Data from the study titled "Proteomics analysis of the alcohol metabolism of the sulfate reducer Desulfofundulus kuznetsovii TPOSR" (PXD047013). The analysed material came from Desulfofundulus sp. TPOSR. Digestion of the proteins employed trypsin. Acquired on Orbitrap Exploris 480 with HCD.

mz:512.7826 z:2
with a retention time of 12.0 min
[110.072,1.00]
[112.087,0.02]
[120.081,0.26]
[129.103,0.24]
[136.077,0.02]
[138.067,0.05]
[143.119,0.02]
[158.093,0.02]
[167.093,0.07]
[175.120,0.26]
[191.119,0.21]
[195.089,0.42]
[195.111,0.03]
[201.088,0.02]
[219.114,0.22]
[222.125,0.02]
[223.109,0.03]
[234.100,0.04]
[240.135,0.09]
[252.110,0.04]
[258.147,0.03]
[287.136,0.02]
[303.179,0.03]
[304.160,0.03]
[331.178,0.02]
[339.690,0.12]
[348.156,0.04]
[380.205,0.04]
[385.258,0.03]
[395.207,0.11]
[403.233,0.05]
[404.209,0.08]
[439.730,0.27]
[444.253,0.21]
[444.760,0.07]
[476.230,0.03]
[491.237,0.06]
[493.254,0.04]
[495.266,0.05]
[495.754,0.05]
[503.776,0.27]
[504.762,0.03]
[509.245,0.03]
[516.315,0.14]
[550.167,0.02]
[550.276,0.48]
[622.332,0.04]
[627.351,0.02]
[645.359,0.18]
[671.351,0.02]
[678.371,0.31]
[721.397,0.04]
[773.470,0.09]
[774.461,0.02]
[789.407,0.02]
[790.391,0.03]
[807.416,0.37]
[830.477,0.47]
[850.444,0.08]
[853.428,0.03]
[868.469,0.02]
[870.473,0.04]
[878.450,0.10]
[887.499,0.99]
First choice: HGGKEIVER - firm, 99%
Share of listed intensity explained: 56%; Bond coverage: 8 of 8; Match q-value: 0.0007; Measured neutral mass: 1023.551 Da; Termini: one end was not made by the enzyme; Residues whose order the peaks leave open: none
Peak labels:
m/z 110.072: immonium H
m/z 887.499: y8
m/z 830.477: y7
m/z 195.089: b2
m/z 503.776: p-H2O++
m/z 175.120: y1
m/z 444.253: y8++
m/z 645.359: y5
m/z 516.315: y4
m/z 240.135: KE-H2O internal
m/z 850.444: b8
m/z 167.093: a2
m/z 491.237: b5-H2O
m/z 403.233: y3
m/z 234.100: b3-H2O
m/z 721.397: b7
m/z 252.110: b3
m/z 622.332: b6
m/z 870.473: y8-NH3
m/z 380.205: b4
m/z 304.160: y2
m/z 258.147: KE internal
m/z 509.245: b5
m/z 287.136: y2-NH3
m/z 158.093: y1-NH3
m/z 627.351: y5-H2O
m/z 112.087: immonium R-NH3